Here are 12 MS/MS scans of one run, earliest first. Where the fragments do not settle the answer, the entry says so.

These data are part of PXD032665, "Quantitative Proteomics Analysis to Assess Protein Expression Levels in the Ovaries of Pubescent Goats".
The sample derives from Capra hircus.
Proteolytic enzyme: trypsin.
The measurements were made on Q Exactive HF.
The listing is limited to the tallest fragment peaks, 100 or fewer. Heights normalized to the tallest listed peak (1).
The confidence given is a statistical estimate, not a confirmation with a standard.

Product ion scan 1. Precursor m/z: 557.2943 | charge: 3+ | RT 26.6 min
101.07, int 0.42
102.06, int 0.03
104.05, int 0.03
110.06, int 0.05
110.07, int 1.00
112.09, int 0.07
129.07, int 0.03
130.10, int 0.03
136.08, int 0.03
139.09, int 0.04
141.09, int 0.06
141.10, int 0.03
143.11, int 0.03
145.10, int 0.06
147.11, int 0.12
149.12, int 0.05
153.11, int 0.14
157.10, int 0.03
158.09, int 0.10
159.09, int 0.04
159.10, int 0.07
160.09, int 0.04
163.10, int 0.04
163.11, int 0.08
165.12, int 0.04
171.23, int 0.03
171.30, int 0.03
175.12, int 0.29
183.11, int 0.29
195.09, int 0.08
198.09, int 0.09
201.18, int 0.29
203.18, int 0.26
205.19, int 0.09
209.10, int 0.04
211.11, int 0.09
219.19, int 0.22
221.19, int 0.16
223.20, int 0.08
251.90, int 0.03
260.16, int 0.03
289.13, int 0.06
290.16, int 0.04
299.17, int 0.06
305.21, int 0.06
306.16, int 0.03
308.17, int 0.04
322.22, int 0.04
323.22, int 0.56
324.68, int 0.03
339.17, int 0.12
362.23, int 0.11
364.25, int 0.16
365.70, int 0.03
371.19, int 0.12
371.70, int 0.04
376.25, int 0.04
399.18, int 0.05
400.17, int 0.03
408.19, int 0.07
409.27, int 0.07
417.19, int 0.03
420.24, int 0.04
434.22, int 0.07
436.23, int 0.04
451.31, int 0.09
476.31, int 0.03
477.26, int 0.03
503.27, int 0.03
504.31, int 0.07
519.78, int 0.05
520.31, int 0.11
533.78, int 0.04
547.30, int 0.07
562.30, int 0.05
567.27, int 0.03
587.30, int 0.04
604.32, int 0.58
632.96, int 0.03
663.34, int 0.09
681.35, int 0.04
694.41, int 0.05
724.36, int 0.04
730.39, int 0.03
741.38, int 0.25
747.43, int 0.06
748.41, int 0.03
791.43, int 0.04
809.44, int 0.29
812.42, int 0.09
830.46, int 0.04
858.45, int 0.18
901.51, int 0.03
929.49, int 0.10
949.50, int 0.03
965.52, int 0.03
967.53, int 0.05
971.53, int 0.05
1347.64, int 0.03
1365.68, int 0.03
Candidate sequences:
  [+304.2054]-QVQSQ[-17.0265]AHGLQMR | 60%
  [+304.2054]-Q[-17.0265]VQSQAHGLQMR | 5%
  [+304.2054]-QVQ[-17.0265]SQAHGLQMR | 5%
The fragments leave the site open.
Peaks accounted for for the first candidate: 101.07 = imm. Q | 104.05 = imm. M | 110.07 = imm. H | 112.09 = imm. R-NH3 | 158.09 = y1-NH3 | 175.12 = y1 | 209.10 = y3-NH3++ | 289.13 = y2-NH3 | 299.17 = int(GLQ) | 306.16 = y2 | 308.17 = int(HGL) | 371.19 = y6++ | 417.19 = y3-NH3 | 434.22 = y3 | 436.23 = int(HGLQ) | 533.78 = b7++ | 547.30 = y4 | 562.30 = b8++ | 587.30 = y5-NH3 | 604.32 = y5 | 724.36 = y6-NH3 | 741.38 = y6 | 747.43 = b4 | 812.42 = y7 | 830.46 = a5 | 858.45 = b5 | 901.51 = a6 | 929.49 = b6

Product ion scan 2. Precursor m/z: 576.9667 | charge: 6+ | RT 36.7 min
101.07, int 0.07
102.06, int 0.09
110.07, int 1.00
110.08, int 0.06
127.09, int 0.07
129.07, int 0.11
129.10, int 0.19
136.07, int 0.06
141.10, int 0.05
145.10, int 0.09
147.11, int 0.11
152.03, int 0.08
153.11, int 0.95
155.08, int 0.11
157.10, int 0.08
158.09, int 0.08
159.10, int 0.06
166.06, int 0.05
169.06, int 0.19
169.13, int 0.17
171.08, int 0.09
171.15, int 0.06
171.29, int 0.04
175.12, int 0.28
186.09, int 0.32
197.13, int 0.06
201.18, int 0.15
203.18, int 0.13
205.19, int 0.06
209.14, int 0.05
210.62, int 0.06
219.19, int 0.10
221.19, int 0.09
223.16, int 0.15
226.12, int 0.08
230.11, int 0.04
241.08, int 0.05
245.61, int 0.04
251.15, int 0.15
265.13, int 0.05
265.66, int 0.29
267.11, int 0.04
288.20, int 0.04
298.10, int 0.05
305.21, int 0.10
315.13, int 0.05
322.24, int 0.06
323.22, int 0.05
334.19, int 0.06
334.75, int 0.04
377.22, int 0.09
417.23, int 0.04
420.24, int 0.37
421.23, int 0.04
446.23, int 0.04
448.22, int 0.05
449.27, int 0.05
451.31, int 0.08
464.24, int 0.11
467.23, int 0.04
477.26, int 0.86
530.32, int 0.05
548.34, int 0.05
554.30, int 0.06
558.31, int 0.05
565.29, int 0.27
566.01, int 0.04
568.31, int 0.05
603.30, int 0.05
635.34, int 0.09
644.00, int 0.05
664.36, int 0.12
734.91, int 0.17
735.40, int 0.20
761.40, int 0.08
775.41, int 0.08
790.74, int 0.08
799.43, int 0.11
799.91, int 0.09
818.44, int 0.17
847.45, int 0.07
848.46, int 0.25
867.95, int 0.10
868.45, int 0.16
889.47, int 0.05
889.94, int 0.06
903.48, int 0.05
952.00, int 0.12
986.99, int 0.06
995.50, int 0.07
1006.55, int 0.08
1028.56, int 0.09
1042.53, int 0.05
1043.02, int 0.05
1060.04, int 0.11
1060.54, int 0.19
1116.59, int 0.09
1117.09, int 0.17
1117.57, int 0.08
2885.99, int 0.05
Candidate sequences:
  [+304.2054]-DGVGQEPVHLESPAHEHRFPLGPVTSTTR picked at isotope +2 | 90%
  [+304.2054]-DGVGQ[+0.9840]EPVHLESPAHEHRFPLGPVTSTTR picked at isotope +1 | 10%
The extra dalton could be deamidation or an isotope peak.
Peaks accounted for for the first candidate: 101.07 = imm. Q | 102.06 = imm. E | 110.07 = imm. H | 158.09 = y1-NH3 | 175.12 = y1 | 315.13 = int(GQE) | 334.19 = int(PVH) | 377.22 = y3 | 420.24 = b1 | 446.23 = y4-H2O | 449.27 = a2 | 464.24 = y4 | 477.26 = b2 | 548.34 = a3 | 558.31 = b3-H2O | 565.29 = y5 | 664.36 = y6 | 734.91 = y13++ | 735.40 = y13++ M+1 | 761.40 = b5 | 799.43 = y14++ | 818.44 = y8 | 867.95 = y15++ | 868.45 = y15++ M+1 | 903.48 = y16++ | 952.00 = y17++ | 986.99 = y18-NH3++ | 995.50 = y18++ | 1028.56 = y10 | 1060.04 = y19++ | 1060.54 = b27+++ | 1116.59 = y20++ | 1117.09 = y20++ M+1

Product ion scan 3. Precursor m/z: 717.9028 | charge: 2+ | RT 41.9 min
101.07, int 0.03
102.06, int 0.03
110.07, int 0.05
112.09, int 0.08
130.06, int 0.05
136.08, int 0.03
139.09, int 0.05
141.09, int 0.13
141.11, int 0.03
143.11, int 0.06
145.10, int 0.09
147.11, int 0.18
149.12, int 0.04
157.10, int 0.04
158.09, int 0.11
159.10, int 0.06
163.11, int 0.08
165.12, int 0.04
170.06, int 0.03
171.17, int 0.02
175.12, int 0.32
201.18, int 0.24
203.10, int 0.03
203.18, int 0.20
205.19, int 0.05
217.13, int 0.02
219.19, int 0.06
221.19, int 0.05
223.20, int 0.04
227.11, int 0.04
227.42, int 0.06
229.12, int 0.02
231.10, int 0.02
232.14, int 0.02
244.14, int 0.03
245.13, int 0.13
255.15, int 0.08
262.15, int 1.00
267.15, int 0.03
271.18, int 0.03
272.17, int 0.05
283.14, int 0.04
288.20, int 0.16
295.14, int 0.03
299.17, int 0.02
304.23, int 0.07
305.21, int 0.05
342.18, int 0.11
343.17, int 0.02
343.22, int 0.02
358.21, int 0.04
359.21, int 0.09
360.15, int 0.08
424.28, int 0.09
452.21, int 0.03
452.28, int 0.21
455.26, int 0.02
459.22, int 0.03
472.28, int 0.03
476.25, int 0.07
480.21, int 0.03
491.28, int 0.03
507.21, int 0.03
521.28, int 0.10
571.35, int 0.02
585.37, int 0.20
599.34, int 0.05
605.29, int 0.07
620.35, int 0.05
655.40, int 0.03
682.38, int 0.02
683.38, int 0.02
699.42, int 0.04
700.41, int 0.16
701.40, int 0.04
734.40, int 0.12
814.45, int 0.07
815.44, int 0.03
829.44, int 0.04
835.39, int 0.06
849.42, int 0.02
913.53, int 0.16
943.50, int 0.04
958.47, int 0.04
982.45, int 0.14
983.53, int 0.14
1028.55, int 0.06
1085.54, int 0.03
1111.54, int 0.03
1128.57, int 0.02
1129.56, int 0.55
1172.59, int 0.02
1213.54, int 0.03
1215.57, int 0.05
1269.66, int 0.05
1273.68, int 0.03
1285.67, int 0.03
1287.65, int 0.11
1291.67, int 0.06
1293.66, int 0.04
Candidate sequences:
  [+304.2054]-TDVNPFLAPR picked at isotope +1 | 99%
Peaks accounted for: 112.09 = imm. R-NH3 | 158.09 = y1-NH3 | 175.12 = y1 | 255.15 = y2-NH3 | 272.17 = y2 | 343.22 = y3 | 521.28 = b2 | 620.35 = b3 | 683.38 = y6-NH3 | 700.41 = y6 | 734.40 = b4 | 814.45 = y7 | 913.53 = y8 | 1028.55 = y9

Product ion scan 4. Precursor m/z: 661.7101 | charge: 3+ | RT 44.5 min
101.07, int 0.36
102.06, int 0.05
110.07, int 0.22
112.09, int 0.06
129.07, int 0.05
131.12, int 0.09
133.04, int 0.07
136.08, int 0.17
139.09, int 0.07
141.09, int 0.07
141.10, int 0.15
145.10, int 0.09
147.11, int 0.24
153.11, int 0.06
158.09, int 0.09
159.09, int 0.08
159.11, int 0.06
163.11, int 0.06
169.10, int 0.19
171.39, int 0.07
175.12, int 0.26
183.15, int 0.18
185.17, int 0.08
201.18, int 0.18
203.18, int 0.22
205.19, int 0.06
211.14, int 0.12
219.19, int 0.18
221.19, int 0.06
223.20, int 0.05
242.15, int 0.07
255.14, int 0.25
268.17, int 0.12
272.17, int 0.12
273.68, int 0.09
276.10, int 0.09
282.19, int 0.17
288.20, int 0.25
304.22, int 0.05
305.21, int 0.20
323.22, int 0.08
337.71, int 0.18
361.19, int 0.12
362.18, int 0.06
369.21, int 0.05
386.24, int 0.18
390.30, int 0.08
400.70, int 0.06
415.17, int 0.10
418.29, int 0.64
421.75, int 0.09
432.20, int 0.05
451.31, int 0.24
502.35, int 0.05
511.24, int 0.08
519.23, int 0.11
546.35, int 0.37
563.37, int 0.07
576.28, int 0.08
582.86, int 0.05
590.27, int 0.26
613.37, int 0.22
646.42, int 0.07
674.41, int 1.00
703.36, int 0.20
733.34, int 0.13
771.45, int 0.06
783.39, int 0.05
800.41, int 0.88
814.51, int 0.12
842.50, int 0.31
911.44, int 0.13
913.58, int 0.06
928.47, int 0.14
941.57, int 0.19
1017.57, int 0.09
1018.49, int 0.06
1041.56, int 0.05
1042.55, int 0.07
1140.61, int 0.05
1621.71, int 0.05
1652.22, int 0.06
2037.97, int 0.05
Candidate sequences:
  [+304.2054]-LQQPAVLQPLASC[+57.0215]PR picked at isotope +1 | 99%
Peaks accounted for: 101.07 = imm. Q | 112.09 = imm. R-NH3 | 133.04 = imm. C(cam) | 141.10 = int(PA-CO) | 158.09 = y1-NH3 | 169.10 = int(PA) | 175.12 = y1 | 183.15 = int(PL-CO) | 211.14 = int(PL) | 242.15 = int(LQ) | 255.14 = y2-NH3 | 268.17 = int(PAV) | 272.17 = y2 | 369.21 = int(PLAS) | 390.30 = a1 | 400.70 = y7++ | 415.17 = y3-NH3 | 418.29 = b1 | 432.20 = y3 | 519.23 = y4 | 546.35 = b2 | 590.27 = y5 | 646.42 = a3 | 674.41 = b3 | 703.36 = y6 | 771.45 = b4 | 783.39 = y7-NH3 | 800.41 = y7 | 814.51 = a5 | 842.50 = b5 | 911.44 = y8-NH3 | 928.47 = y8 | 941.57 = b6 | 1041.56 = y9 | 1140.61 = y10

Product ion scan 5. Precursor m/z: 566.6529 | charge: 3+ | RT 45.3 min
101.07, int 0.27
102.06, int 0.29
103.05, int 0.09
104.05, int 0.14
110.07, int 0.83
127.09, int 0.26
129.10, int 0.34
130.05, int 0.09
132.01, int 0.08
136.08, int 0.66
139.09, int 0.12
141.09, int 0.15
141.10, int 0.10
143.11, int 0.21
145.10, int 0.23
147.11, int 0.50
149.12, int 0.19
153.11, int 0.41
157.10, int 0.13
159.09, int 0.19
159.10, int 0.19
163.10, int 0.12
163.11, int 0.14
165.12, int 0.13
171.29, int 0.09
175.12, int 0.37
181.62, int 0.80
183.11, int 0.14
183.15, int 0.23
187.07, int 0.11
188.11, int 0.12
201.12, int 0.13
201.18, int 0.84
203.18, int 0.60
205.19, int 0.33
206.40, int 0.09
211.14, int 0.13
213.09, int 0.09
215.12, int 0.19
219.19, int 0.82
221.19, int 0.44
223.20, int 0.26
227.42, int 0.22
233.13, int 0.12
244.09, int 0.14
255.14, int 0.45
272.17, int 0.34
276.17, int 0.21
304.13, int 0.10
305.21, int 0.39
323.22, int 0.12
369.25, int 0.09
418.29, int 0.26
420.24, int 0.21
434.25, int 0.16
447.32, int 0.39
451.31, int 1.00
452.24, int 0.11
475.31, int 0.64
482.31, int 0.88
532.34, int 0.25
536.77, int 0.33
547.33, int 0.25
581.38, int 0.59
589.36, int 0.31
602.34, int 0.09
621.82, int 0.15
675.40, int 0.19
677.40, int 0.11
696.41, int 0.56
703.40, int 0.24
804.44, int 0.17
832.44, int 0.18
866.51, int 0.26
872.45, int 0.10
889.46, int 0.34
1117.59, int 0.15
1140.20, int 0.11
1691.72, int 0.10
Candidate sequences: none found

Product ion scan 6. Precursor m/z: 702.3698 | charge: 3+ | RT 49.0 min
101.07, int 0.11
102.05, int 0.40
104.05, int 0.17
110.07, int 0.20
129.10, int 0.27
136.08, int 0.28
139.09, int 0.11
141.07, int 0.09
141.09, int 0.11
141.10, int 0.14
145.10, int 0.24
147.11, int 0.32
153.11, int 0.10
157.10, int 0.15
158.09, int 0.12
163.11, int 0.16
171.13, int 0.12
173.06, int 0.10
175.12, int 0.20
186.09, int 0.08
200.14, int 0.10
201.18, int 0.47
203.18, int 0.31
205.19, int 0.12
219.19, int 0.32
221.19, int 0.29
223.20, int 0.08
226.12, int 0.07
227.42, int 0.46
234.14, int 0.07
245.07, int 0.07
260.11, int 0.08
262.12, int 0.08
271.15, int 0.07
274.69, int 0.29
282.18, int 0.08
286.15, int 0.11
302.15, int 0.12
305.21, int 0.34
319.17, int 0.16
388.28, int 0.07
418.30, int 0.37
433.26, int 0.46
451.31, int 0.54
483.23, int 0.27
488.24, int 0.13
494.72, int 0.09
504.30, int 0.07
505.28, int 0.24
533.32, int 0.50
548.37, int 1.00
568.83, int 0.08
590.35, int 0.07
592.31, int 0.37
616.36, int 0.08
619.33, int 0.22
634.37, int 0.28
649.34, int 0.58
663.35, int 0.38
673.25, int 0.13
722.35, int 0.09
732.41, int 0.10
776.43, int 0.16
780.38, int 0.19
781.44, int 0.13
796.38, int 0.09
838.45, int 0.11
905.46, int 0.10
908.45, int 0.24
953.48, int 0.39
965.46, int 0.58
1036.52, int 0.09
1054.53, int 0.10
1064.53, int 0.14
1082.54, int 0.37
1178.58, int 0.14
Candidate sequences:
  [+304.2054]-LN[+0.9840]TFGDEVFNDPK[+304.2054] | 99%
Peaks accounted for: 102.05 = imm. E | 274.69 = y2++ | 305.21 = tag ion | 418.30 = b1 | 451.31 = y1 | 533.32 = b2 | 548.37 = y2 | 616.36 = b3-H2O | 634.37 = b3 | 781.44 = b4 | 838.45 = b5 | 953.48 = b6 | 1054.53 = a7 | 1064.53 = b7-H2O | 1082.54 = b7

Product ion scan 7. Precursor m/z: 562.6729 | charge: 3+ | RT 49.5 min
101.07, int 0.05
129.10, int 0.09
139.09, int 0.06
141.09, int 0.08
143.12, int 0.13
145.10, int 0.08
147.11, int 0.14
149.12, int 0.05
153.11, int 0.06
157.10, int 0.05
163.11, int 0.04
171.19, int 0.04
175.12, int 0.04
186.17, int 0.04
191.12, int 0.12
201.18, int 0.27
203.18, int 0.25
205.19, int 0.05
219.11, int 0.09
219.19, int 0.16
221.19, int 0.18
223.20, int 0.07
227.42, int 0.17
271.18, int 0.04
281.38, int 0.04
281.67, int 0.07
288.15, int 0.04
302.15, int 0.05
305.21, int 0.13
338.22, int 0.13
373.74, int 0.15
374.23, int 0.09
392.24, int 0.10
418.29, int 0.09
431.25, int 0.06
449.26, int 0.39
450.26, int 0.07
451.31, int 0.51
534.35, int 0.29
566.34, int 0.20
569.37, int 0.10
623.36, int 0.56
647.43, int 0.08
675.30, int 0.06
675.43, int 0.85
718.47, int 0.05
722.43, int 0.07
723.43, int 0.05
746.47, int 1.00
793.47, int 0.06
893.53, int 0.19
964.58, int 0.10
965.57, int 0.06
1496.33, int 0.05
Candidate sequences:
  [+304.2054]-SGILAFAVGN[+0.9840]K[+304.2054] | 99%
Peaks accounted for: 129.10 = int(VG-CO) | 157.10 = int(VG) | 219.11 = int(AF) | 305.21 = tag ion | 392.24 = b1 | 431.25 = b2-H2O | 449.26 = b2 | 451.31 = y1 | 534.35 = a3 | 566.34 = y2 | 623.36 = y3 | 675.43 = b4 | 722.43 = y4 | 746.47 = b5 | 793.47 = y5 | 893.53 = b6 | 964.58 = b7

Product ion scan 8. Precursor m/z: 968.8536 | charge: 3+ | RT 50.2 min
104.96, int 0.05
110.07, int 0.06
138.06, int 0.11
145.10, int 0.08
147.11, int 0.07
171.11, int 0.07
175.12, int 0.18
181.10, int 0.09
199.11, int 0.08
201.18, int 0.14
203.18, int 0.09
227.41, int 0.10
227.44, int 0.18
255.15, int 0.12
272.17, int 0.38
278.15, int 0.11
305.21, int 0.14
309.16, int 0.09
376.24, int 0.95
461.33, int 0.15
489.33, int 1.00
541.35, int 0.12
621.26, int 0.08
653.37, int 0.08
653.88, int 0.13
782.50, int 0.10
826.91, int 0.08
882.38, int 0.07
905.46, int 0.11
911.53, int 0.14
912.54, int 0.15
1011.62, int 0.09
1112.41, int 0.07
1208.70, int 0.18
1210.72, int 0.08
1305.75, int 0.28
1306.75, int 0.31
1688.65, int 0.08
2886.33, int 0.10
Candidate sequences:
  [+304.2054]-AIPPNTSNAAENDPPTVELQGLVPR | 90%
Peaks accounted for: 171.11 = int(GL) | 175.12 = y1 | 181.10 = int(PT-H2O) | 199.11 = int(PT) | 255.15 = y2-NH3 | 272.17 = y2 | 309.16 = int(PPN) | 376.24 = b1 | 461.33 = a2 | 489.33 = b2 | 541.35 = y5 | 653.37 = y12++ | 653.88 = y12++ M+1 | 782.50 = y7 | 911.53 = y8 | 912.54 = y8 M+1 | 1208.70 = y11 | 1305.75 = y12 | 1306.75 = y12 M+1

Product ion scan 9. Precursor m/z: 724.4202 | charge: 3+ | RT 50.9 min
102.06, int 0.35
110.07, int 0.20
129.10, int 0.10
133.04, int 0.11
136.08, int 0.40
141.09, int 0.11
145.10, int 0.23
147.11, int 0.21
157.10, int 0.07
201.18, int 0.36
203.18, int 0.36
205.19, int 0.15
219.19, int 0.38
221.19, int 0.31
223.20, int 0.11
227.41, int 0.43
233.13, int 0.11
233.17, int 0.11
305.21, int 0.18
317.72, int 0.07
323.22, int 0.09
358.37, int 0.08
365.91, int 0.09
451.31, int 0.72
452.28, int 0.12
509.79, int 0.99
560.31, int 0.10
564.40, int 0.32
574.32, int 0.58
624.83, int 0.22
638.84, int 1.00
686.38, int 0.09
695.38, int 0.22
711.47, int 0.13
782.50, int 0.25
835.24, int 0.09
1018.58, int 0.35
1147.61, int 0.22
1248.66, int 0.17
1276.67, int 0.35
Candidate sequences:
  [+304.2054]-RIESLN[+0.9840]EEIAFLK[+304.2054] | 99%
Peaks accounted for: 102.06 = imm. E | 305.21 = tag ion | 451.31 = y1 | 452.28 = b5++ | 509.79 = b6++ | 564.40 = y2 | 574.32 = b7++ | 638.84 = b8++ | 686.38 = b9-H2O++ | 695.38 = b9++ | 711.47 = y3 | 782.50 = y4 | 1018.58 = b6 | 1147.61 = b7 | 1276.67 = b8

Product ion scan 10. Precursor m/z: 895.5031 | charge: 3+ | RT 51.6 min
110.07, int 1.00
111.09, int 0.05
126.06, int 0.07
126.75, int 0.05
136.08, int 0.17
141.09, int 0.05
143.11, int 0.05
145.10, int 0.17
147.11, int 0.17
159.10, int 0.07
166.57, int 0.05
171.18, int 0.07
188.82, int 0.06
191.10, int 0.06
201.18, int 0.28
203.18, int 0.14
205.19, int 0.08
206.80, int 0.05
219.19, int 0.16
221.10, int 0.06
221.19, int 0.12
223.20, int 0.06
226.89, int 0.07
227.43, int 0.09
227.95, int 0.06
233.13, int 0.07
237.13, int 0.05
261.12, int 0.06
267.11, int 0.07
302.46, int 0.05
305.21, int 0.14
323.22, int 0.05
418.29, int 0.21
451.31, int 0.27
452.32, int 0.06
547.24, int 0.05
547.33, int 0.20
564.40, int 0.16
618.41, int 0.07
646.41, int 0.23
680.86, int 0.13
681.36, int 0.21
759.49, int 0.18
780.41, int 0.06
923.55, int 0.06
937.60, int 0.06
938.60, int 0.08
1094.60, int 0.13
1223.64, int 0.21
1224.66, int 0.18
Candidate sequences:
  [+304.2054]-IEVLYGDEHVAQSPYILK[+304.2054] picked at isotope +2 | 98%
Peaks accounted for: 110.07 = imm. H | 136.08 = imm. Y | 233.13 = int(PY-CO) | 237.13 = int(HV) | 261.12 = int(PY) | 267.11 = int(EH) | 305.21 = tag ion | 418.29 = b1 | 451.31 = y1 | 547.33 = b2 | 564.40 = y2 | 618.41 = a3 | 646.41 = b3 | 680.86 = b9++ | 681.36 = b9++ M+1 | 759.49 = b4 | 937.60 = y5 | 938.60 = y5 M+1 | 1094.60 = b7 | 1223.64 = b8

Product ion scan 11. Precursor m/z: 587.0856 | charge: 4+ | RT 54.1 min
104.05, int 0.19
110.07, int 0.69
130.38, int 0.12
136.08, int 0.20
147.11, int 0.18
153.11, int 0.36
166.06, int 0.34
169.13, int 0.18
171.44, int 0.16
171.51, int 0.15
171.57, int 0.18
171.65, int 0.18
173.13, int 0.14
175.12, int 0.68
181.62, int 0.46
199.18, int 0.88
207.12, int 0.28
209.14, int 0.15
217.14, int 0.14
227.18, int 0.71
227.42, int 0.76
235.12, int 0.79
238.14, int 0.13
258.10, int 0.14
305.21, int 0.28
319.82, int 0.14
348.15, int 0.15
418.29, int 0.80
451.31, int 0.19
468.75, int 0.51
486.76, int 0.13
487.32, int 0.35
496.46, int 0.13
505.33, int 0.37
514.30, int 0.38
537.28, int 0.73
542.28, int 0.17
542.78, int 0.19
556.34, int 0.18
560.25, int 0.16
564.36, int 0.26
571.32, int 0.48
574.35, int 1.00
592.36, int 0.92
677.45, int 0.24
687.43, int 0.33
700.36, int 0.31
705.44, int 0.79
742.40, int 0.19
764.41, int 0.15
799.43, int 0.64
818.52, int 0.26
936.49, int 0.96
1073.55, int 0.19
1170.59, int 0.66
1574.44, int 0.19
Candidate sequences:
  [+304.2054]-LSSLIIIMPHHVEPLE[+57.0215]R | 40%
  [+304.2054]-LSSLIIIMPHHVE[+57.0215]PLER | 30%
The fragments leave the site open.
Peaks accounted for for the first candidate: 104.05 = imm. M | 110.07 = imm. H | 175.12 = y1 | 199.18 = int(LI-CO) | 207.12 = int(PH-CO) | 227.18 = int(LI) | 235.12 = int(PH) | 418.29 = b1 | 468.75 = y7++ | 487.32 = b2-H2O | 505.33 = b2 | 537.28 = y8++ | 564.36 = a3 | 571.32 = y4 | 574.35 = b3-H2O | 592.36 = b3 | 677.45 = a4 | 687.43 = b4-H2O | 700.36 = y5 | 705.44 = b4 | 764.41 = y12++ | 799.43 = y6 | 818.52 = b5 | 936.49 = y7 | 1073.55 = y8 | 1170.59 = y9

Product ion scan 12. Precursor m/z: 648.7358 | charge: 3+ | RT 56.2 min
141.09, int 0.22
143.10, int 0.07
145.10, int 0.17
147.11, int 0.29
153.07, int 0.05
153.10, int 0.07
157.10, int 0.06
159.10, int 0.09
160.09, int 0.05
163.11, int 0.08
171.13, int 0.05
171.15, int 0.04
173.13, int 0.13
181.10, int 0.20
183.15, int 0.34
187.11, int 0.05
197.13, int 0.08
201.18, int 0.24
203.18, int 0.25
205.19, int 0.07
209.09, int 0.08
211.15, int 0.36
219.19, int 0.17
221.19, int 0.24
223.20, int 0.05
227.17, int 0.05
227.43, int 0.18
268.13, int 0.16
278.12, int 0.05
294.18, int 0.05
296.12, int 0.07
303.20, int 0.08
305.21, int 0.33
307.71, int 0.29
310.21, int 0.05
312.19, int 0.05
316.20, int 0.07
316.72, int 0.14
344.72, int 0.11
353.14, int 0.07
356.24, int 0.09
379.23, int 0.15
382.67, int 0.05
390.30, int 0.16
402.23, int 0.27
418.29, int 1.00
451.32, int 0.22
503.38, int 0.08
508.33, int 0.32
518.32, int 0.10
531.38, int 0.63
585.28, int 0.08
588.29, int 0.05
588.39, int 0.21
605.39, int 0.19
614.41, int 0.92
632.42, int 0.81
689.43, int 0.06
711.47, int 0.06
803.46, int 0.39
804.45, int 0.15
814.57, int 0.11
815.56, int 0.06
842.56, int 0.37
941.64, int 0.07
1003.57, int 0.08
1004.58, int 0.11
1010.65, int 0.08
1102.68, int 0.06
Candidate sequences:
  [+304.2054]-ILTPLVSLDT[-18.0106]PGK[+304.2054] | 70%
  [+304.2054]-ILTPLVSLD[-18.0106]TPGK[+304.2054] | 20%
The fragments leave the site open.
Peaks accounted for for the first candidate: 153.10 = int(T[-18.0106]P-CO) | 181.10 = int(T[-18.0106]P) | 183.15 = int(PL-CO) | 187.11 = int(VS) | 211.15 = int(PL) | 294.18 = int(LTP-H2O) | 296.12 = int(DT[-18.0106]P) | 303.20 = y3++ | 305.21 = tag ion | 310.21 = int(PLV) | 312.19 = int(LTP) | 344.72 = y4++ | 353.14 = int(DT[-18.0106]PG) | 390.30 = a1 | 402.23 = y5++ | 418.29 = b1 | 451.32 = y1 | 503.38 = a2 | 508.33 = y2 | 531.38 = b2 | 605.39 = y3 | 614.41 = b3-H2O | 632.42 = b3 | 711.47 = b4-H2O | 803.46 = y5 | 814.57 = a5 | 842.56 = b5 | 941.64 = b6 | 1003.57 = y7 | 1010.65 = b7-H2O